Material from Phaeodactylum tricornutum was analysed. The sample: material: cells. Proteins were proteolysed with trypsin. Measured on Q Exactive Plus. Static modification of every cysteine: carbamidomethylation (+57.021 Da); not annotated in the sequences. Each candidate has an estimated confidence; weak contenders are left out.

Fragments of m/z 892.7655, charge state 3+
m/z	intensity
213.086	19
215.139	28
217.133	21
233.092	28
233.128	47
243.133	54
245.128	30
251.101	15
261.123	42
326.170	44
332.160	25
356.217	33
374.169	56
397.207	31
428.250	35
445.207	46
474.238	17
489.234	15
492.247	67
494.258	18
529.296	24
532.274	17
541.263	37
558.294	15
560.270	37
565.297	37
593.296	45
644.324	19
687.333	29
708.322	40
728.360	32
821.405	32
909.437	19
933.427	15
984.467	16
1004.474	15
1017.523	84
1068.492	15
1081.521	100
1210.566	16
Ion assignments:
| m/z | ion |
|---|---|
| 492.25 | y4 |
| 593.30 | y5 |
| 708.32 | y6 |
| 821.41 | y7 |
| 984.47 | y8 |
| 1081.52 | y9 |
| 541.26 | y9²⁺ |
| 1210.57 | y10 |
| 251.10 | b2 |
| 909.44 | b8 |
| 428.25 | y4-CH4SO |
| 474.24 | y4-H2O |
| 529.30 | y5-CH4SO |
| 644.32 | y6-CH4SO |
| 1017.52 | y9-CH4SO |
| 233.09 | b2-H2O |
| 332.16 | b3-H2O |
| 728.36 | b7-H2O |
| 326.17 | internal-PDL |
| 374.17 | internal-PFE |
| 397.21 | internal-PDLA |
| 445.21 | internal-PFEA |
| 489.23 | internal-PYID |
| 558.29 | internal-PFEAL |
| 560.27 | internal-PDLAY |
| 687.33 | internal-PFEALE |
Proposed peptide: YSVPDLAYPFEALEPYIDTPTM[+15.9949]K [0.85]
Precursor mass error: +1.1 ppm; Bonds covered: 9 of 22; Taxon: Phaeodactylum tricornutum; Measured neutral mass: 2675.275 Da; Specificity: one end was not made by the enzyme